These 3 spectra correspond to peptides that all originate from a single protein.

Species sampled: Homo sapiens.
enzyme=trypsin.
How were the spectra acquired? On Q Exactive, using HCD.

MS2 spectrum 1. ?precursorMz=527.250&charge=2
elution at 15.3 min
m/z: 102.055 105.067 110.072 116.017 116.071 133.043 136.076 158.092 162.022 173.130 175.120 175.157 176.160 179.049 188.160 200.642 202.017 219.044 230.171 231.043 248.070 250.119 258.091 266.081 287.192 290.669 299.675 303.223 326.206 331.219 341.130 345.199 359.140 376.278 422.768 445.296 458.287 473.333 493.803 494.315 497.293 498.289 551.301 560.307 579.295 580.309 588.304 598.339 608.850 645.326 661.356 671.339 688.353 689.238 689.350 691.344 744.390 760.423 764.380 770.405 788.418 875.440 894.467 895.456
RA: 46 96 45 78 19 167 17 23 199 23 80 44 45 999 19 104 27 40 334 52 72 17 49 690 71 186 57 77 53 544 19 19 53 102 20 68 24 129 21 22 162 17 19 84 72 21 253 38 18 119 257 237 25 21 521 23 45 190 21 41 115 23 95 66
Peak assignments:
- 179.049: y(1) +C(+57.02)
- 266.081: y(2) +S
- 331.219: b(1) +(+229.16)-T
- 588.304: b(3) +PC(+57.02)
- 689.350: b(4) +T
- 788.418: b(5) +V
- 248.070: y(2)-18
- 671.339: b(4)-18
- 770.405: b(5)-18
- 303.223: a(1)
- 560.307: a(3)
- 661.356: a(4)
- 760.423: a(5)
- 258.091: internal PC(+57.02)
- 341.130: internal PC(+57.02)T-18
- 359.140: internal PC(+57.02)T
- 133.043: Imm-C(cam)
- 230.171: cleaved tag
Suggested sequence: (+229.16)-TPC(+57.02)TVSC(+57.02), probability 95%

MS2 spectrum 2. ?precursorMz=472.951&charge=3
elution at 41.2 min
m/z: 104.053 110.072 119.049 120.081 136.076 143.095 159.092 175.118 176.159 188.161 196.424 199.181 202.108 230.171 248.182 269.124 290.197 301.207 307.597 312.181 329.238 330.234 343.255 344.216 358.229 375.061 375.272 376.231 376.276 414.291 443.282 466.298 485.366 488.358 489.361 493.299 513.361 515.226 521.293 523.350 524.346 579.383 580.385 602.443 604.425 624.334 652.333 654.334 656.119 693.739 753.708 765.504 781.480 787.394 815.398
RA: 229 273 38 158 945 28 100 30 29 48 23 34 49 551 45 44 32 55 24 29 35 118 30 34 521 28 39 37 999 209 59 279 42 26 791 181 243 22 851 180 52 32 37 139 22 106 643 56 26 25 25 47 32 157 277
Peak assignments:
- 376.276: y(1) +K(+229.16)
- 489.361: y(2) +L
- 602.443: y(3) +L
- 765.504: y(4) +Y
- 358.229: b(1) +(+229.16)-Q
- 521.293: b(2) +Y
- 652.333: b(3) +M
- 815.398: b(4) +Y
- 330.234: a(1)
- 493.299: a(2)
- 624.334: a(3)
- 104.053: Imm-M
- 136.076: Imm-Y
- 230.171: cleaved tag
Suggested sequence: (+229.16)-QYMYLLK(+229.16), probability 99%

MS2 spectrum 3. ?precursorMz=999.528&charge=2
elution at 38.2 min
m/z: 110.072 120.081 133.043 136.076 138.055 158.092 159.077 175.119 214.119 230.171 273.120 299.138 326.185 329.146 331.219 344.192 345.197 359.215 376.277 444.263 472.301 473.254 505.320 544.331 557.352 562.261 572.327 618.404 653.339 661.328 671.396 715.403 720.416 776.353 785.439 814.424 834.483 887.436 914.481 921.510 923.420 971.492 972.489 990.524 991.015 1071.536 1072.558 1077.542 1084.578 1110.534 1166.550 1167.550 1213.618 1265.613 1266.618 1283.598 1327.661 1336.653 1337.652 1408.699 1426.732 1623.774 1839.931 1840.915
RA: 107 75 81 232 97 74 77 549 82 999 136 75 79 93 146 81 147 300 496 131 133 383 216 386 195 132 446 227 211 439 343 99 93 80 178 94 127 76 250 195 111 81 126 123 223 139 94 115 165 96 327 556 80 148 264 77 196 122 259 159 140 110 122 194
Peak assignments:
- 376.277: y(1) +K(+229.16)
- 505.320: y(2) +E
- 618.404: y(3) +L
- 834.483: y(5) +SE
- 921.510: y(6) +S
- 1084.578: y(7) +Y
- 1213.618: y(8) +E
- 1327.661: y(9) +N
- 1426.732: y(10) +V
- 359.215: b(1) +(+229.16)-E
- 473.254: b(2) +N
- 572.327: b(3) +V
- 671.396: b(4) +V
- 785.439: b(5) +N
- 914.481: b(6) +E
- 1077.542: b(7) +Y
- 331.219: a(1)
- 544.331: a(3)
- 990.524: parent-18^2+
- 991.015: parent-17^2+
- 214.119: internal NV
- 136.076: Imm-Y
- 230.171: cleaved tag
Suggested sequence: (+229.16)-ENVVNEYSSELEK(+229.16), probability 99%

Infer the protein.
Fibrinogen beta chain (FGB, P02675).

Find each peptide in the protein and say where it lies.
QYMYLLK (146-152), ENVVNEYSSELEK (166-178), TPCTVSC (225-231).

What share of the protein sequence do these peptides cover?
A total of 27 of 491 residues (5%).